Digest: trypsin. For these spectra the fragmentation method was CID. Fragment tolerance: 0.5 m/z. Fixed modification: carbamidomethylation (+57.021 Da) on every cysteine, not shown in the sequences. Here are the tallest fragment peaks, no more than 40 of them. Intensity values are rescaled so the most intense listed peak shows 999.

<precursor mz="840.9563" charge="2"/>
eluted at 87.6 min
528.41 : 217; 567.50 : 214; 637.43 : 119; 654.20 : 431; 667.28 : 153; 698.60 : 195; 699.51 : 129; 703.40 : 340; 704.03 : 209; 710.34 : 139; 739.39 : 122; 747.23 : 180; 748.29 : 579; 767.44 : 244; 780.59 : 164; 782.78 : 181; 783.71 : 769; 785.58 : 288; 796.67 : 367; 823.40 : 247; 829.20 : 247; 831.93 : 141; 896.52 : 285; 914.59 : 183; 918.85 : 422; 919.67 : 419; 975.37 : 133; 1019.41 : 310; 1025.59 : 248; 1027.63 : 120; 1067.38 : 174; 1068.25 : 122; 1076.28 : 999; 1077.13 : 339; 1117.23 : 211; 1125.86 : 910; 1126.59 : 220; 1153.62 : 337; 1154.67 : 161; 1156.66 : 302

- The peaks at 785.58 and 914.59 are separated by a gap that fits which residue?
  The gap amounts to 129.01; the matching residue is glutamate (E) at residue mass 129.04.

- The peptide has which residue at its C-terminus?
  Alanine, symbol A.

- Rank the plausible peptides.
  DAPIKEIEEKPLEVA 99%

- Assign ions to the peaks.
  528.41 = y_5, 637.43 = b_6-17, 748.29 = y_13^2, 767.44 = b_7, 783.71 = y_14^2, 785.58 = y_7, 796.67 = b_14^2, 831.93 = precursor-18^2, 896.52 = b_8, 914.59 = y_8, 1025.59 = b_9, 1027.63 = y_9, 1153.62 = b_10, 1154.67 = b_10 iso1, 1156.66 = y_10

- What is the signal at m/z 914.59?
  m/z 914.59 is y_8: the last 8 residues (EEKPLEVA), charge 1+.

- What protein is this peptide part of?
  Uncharacterized protein YuaE (yuaE, O32078), residues 58 to 72.

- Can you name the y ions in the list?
  y5, y7, y8, y9, y10, y13 and y14.